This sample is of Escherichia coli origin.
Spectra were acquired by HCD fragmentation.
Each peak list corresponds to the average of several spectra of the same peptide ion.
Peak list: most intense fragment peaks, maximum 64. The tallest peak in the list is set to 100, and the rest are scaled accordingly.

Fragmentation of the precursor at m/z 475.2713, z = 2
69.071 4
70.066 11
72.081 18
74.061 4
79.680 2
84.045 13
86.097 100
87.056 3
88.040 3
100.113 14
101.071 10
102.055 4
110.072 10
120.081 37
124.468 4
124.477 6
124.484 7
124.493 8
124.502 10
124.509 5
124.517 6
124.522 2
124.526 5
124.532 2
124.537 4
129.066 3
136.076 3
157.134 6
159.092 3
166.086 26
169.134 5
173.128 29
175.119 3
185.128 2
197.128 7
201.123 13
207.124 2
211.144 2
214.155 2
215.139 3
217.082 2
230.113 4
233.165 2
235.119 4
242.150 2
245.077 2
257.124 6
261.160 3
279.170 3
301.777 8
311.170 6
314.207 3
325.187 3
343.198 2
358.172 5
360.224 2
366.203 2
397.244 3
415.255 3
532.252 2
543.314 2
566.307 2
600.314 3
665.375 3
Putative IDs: {"SILTQQIF": "confident, 99%"}
Modifications: none
Molecular formula: C44H72N10O13
Theoretical neutral mass: 948.5280 Da
Share of listed intensity explained: 59%
Cleavages seen: 6 of 7
Taxon: Escherichia coli
Identified fragments:
166.09: y1
279.17: y2
201.12: b2
314.21: b3
415.26: b4
543.31: b5
261.16: y2-H2O
397.24: b4-H2O
173.13: a2
197.13: internal LT-H2O
214.16: internal QI-CO
215.14: internal LT
230.11: internal TQ
242.15: internal QI
257.12: internal QQ
325.19: internal LTQ-H2O
343.20: internal LTQ
358.17: internal TQQ
74.06: T immonium
84.05: Q-NH3 immonium
86.10: L/I immonium
101.07: Q immonium
120.08: F immonium